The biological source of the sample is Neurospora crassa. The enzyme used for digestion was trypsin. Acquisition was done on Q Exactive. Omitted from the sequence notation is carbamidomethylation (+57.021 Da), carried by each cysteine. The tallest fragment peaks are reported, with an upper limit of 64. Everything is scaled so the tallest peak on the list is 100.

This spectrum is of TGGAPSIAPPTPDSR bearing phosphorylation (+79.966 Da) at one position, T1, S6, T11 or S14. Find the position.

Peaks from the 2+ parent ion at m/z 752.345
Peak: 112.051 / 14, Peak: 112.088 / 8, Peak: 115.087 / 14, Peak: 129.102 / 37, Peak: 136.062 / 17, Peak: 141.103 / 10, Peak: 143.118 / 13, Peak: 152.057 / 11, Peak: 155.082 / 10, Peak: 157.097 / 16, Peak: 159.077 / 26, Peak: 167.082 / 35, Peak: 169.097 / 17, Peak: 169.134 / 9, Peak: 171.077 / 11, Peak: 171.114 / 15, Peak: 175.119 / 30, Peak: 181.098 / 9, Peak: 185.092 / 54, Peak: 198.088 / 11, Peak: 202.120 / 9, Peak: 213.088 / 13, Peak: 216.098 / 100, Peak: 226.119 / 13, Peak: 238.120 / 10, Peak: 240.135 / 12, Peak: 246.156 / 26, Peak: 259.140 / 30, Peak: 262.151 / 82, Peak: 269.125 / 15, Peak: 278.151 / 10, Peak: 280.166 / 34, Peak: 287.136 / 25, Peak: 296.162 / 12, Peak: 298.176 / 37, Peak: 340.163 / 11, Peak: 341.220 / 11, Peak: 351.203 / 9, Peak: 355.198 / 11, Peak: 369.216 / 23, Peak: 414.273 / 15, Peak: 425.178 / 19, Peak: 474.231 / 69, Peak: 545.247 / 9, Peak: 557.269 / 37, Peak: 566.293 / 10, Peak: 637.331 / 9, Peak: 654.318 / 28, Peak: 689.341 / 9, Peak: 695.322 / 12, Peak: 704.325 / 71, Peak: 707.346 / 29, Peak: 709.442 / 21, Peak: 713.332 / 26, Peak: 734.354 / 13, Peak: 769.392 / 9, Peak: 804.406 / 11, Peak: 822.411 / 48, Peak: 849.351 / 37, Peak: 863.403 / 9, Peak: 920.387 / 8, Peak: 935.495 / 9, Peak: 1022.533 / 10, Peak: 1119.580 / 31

Result: site T11, TGGAPSIAPPT[+79.9663]PDSR. ion(s): y2 at 262.151 and y4 at 474.231 | fits: T11 | does not fit: S14. Ion(s) y7++ at 425.178, y7 at 849.351 and y8 at 920.387: match for T11, no match for S6. Agreement with b2 at 159.077, b3 at 216.098 and y7 at 849.351 is found for T11 but not for T1.

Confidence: confident
Fragment matches:
mz,ion
216.098,b3
262.151,y2
474.231,y4
185.092,internal-PS
822.411,y8-H3PO4
557.269,y5-H3PO4
849.351,y7
298.176,internal-PSI
167.082,internal-PS-H2O
280.166,internal-PSI-H2O
1119.580,y11-H3PO4
175.119,y1
259.140,a4
654.318,y6-H3PO4
159.077,b2
287.136,b4
369.216,internal-APSI
425.178,y7++
169.097,internal-AP
157.097,internal-PS-CO
269.125,b4-H2O
226.119,internal-GAP
213.088,internal-PD
198.088,b3-H2O
141.103,internal-AP-CO
566.293,b7-H2O
1022.533,y10-H3PO4
935.495,y9-H3PO4
637.331,b8-H2O
920.387,y8
112.088,imm R-NH3